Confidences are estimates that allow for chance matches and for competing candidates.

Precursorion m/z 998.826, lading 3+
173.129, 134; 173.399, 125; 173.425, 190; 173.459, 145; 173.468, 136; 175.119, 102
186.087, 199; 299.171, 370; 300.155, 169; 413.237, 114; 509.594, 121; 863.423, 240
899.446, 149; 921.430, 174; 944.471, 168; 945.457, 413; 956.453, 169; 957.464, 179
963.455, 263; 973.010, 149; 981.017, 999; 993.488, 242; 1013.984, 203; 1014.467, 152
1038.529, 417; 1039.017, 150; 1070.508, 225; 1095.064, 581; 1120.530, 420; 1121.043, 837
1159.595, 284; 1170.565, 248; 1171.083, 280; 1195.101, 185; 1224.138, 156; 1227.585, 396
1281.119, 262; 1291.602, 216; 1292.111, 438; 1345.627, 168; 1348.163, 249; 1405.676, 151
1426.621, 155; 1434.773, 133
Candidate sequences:
#1 NALLENVTLDADGKIDFDDKSVTEN[Deamidated]TR: tentative, 45%
Neutral mass: 2993.456 Da
Peak labels: y1 at 175.119 | b2 at 186.087 | b3 at 299.171 | LDA internal at 300.155 | y15^2+ at 863.423 | y17^2+ at 956.453 | y19^2+ at 1070.508 | y20^2+ at 1121.043 | y21^2+ at 1170.565 | y22^2+ at 1227.585 | y23^2+ at 1292.111

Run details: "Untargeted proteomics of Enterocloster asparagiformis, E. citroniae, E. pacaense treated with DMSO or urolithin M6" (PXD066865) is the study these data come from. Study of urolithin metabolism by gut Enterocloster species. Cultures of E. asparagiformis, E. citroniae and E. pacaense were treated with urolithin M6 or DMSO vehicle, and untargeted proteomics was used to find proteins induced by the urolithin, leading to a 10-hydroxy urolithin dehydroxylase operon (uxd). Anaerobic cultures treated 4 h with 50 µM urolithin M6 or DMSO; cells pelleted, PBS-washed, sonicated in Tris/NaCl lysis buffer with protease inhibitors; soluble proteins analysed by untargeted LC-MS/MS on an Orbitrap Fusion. Experimental condition: material: cell lysate; treatment: vehicle (DMSO); time: 4 h. Protein cleavage by trypsin. The mass spectrometer used for acquisition was Orbitrap Fusion.